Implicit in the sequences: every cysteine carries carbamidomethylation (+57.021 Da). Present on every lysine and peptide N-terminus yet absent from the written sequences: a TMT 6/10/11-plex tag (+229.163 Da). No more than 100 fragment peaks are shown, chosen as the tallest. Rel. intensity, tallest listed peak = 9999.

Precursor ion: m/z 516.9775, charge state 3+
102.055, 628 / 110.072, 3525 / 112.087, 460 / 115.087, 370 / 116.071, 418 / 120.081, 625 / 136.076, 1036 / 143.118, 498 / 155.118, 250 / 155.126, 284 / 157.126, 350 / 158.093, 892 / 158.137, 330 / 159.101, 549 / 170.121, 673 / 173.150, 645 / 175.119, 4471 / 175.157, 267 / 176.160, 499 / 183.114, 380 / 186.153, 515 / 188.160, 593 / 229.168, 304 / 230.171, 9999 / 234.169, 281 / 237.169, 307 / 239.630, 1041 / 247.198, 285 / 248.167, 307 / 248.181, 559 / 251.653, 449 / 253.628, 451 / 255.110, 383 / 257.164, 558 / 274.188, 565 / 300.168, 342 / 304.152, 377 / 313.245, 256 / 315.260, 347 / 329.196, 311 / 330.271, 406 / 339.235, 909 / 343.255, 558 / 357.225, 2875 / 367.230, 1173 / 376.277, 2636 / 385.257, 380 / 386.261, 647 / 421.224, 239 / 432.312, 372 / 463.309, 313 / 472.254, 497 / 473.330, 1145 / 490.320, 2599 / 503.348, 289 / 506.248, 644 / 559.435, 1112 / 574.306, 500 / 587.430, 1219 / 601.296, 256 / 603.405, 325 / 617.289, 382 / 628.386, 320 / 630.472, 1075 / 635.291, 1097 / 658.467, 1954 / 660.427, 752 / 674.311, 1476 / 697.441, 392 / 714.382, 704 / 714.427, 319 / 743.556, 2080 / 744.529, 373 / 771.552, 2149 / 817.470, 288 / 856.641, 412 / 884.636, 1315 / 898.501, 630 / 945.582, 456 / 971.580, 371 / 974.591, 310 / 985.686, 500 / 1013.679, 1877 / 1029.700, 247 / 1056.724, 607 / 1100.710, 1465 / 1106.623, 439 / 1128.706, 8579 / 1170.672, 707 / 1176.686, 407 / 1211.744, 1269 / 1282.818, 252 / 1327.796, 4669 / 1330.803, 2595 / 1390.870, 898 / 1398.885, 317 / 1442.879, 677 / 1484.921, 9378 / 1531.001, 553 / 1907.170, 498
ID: KAILEDM[+15.9949]VR
ID confidence: 0.99
Also possible: none
PTMs: oxidation on M7; Molecular formula: C62[13C]8H123N15[15N]2O19S; Calculated mass: 1547.9111 Da; Precursor error: -0.3 ppm; Matched intensity: 45%; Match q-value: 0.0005; Neutral mass: 1547.911 Da
Ion assignments: 102.055: imm(E); 112.087: imm(R-NH3); 158.093: y1-NH3+; 175.119: y1+; 230.171: cleaved tag; 257.164: y2-NH3+; 274.188: y2+; 357.225: y3-CH4SO+; 421.224: y3+; 472.254: y4-CH4SO+; 559.435: a1+; 587.430: b1+; 601.296: y5-CH4SO+; 630.472: a2+; 658.467: b2+; 714.382: y6-CH4SO+; 743.556: a3+; 771.552: b3+; 856.641: a4+; 884.636: b4+; 898.501: y8-CH4SO+; 985.686: a5+; 1013.679: b5+; 1100.710: a6+; 1128.706: b6+; 1211.744: b7-CH4SO+

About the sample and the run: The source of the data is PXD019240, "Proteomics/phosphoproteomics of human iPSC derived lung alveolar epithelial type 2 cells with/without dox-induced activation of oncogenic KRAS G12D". The biological source of the sample is Homo sapiens. Recorded for this sample: strain: iPSC line with NKX2-1 GFP and SFTPC tdTomato reporters; material: iPSC-derived alveolar epithelial type 2 cells; genotype: doxycycline-inducible KRAS G12D in AAVS1; extract: whole proteome; tmt mix: doxycycline vs vehicle. Digestion was done with trypsin. The peptides were measured on Q Exactive HF-X. These are deconvoluted peaks, so an ion of higher charge, the precursor included, can appear at its 1+ m/z.